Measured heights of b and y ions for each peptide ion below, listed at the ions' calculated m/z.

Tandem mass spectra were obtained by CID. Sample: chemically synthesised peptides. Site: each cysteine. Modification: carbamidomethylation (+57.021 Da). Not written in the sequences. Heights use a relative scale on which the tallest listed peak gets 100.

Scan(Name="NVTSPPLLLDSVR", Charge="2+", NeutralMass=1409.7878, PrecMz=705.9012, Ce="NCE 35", x=np.array([214.119, 315.166, 361.219, 402.198, 476.246, 505.306, 548.822, 589.330, 599.346, 648.880, 822.472, 912.551, 935.556, 1009.604, 1050.583, 1096.636, 1197.684]), y=np.array([9, 4, 3, 8, 5, 47, 4, 5, 17, 2, 4, 6, 4, 100, 2, 34, 66]), ion=["b2", "b3", "y3", "b4", "y4", "y9²⁺", "y10²⁺", "y5", "y11²⁺", "y12²⁺", "b8", "y8", "b9", "y9", "b10", "y10", "y11"])

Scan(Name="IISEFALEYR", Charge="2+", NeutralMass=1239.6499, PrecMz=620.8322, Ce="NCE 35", x=np.array([227.175, 314.207, 338.182, 443.250, 467.225, 507.748, 564.290, 580.309, 590.318, 651.346, 661.356, 774.440, 798.414, 903.482, 927.457, 1014.489, 1066.546, 1127.573]), y=np.array([15, 2, 14, 4, 19, 5, 10, 19, 8, 22, 9, 8, 23, 8, 7, 100, 3, 2]), ion=["b2", "b3", "y2", "b4", "y3", "y8²⁺", "y9²⁺", "y4", "b5", "y5", "b6", "b7", "y6", "b8", "y7", "y8", "b9", "y9"])

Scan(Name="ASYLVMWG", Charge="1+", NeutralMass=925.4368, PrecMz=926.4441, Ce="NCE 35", x=np.array([435.224, 492.228, 534.292, 665.333, 768.375, 851.412]), y=np.array([3, 1, 13, 32, 2, 100]), ion=["b4", "y4", "b5", "b6", "y6", "b7"])